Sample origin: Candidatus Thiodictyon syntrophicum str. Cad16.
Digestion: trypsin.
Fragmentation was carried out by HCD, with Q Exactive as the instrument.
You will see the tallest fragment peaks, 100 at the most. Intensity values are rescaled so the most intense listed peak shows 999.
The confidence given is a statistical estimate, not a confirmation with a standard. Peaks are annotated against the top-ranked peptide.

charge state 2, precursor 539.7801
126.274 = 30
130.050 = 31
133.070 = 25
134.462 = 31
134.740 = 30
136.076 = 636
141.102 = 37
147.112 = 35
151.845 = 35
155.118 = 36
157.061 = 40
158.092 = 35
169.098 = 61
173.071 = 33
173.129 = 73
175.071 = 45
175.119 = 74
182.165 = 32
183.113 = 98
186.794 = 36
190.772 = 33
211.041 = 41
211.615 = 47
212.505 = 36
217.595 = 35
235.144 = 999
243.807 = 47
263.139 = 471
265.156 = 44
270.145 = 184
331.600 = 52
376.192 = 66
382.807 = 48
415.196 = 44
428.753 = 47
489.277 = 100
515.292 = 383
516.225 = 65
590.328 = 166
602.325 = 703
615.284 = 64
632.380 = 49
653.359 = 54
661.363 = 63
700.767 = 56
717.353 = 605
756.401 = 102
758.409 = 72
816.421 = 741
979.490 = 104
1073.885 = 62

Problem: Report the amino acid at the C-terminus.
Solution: R, arginine.

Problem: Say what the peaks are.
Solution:
175.119 → y(1) +R
515.292 → y(5)
602.325 → y(6) +S
717.353 → y(7) +D
816.421 → y(8) +V
979.490 → y(9) +Y
263.139 → b(2) +VY
158.092 → y(1)-NH3
235.144 → a(2)
141.102 → int PA-CO
169.098 → int PA
136.076 → imm(Y)

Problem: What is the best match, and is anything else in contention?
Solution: VYVDSPAATR, secure, 99%

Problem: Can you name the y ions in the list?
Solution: y1, y5, y6, y7, y8 and y9.